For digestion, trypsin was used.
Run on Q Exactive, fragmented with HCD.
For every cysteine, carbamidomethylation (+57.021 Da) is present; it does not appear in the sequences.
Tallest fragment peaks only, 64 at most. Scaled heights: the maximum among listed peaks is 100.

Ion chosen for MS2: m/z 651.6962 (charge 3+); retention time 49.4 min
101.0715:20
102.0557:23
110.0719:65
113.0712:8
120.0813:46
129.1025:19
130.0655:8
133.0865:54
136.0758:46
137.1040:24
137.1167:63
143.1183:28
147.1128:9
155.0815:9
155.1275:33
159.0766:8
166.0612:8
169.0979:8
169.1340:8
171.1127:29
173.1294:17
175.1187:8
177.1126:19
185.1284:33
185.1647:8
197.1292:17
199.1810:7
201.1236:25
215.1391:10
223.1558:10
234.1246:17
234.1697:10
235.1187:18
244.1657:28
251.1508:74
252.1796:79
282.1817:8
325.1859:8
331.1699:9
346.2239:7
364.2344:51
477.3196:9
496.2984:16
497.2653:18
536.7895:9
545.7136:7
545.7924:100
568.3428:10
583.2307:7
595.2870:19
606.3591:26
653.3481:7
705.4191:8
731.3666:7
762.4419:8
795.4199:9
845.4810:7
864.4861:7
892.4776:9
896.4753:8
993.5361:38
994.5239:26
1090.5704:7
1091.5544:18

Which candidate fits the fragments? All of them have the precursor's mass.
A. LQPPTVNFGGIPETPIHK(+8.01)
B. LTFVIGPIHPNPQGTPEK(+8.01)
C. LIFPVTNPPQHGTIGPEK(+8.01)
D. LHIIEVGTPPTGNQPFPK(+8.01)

Choice D (LHIIEVGTPPTGNQPFPK(+8.01)). Tally of matched b and y ions: 1 for A, 2 for B, 1 for C and 15 for D.

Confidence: 99%
Ions assigned: {"y_1": 155.13, "y_2": 252.18, "y_4": 496.30, "y_7": 795.42, "y_8": 896.48, "y_9": 993.54, "y_9^2+": 497.27, "y_10": 1090.57, "y_10^2+": 545.79, "b_2": 251.15, "b_3": 364.23, "b_4": 477.32, "b_5": 606.36, "b_6": 705.42, "b_7": 762.44, "y_1-H2O": 137.12, "y_2-H2O": 234.17, "y_10-H2O^2+": 536.79, "b_3-H2O": 346.22, "b_8-H2O": 845.48, "a_2": 223.16, "int. GT": 159.08, "int. PPTGNQ": 595.29, "imm(Q)": 101.07, "imm(E)": 102.06, "imm(H)": 110.07, "imm(F)": 120.08}